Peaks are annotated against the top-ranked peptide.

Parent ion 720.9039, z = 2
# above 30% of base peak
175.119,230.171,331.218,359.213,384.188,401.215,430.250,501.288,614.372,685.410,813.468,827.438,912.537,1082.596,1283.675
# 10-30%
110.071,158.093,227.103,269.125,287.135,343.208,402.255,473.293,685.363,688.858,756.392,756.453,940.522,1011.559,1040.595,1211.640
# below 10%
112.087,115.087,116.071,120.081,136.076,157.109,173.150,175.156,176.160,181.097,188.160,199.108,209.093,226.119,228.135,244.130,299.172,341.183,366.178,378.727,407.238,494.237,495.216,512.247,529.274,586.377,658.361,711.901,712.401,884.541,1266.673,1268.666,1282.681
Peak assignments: y1 +R 175.119; y3 +PE 401.215; y4 +Q 529.274; y6 +GV 685.363; y8 +AA 827.438; y9 +I 940.522; y10 +A 1011.559; y11 +A 1082.596; b1 +(tmt)-E 359.213; b2 +A 430.250; b3 +A 501.288; b4 +I 614.372; b5 +A 685.410; b6 +A 756.453; b7 +G 813.468; b8 +V 912.537; b9 +Q 1040.595; y1-H2O 157.109; y1-NH3 158.093; y2-NH3 287.135; y3-NH3 384.188; y4-NH3 512.247; a1 331.218; a2 402.255; a3 473.293; a4 586.377; a8 884.541; parent-H2O++ 711.901; PE-CO internal 199.108; PE-H2O internal 209.093; QP internal 226.119; PE internal 227.103; VQ internal 228.135; AAGV internal 299.172; Imm-R-NH3 112.087; cleaved tag 230.171; parent-H2O++ M+1 712.401
Suggested sequence: (tmt)-EAAIAAGVQPER [99%]
Modifications: a TMT 6/10/11-plex tag on the N-terminus
Molecular formula: C59[13C]4H106N17[15N]O20
Error: -0.2 ppm
Bond coverage: 10 of 11
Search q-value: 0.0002
Observed mass: 1439.793 Da
Order taken from the database: P10-E11

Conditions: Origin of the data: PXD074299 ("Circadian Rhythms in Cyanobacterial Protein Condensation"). The material is from Synechococcus elongatus PCC 7942 = FACHB-805. Conditions of this sample: strain: PCC 7942; time: dawn; extract: soluble supernatant fraction. The digesting enzyme was trypsin. Data were collected with HCD fragmentation on Orbitrap Fusion Lumos.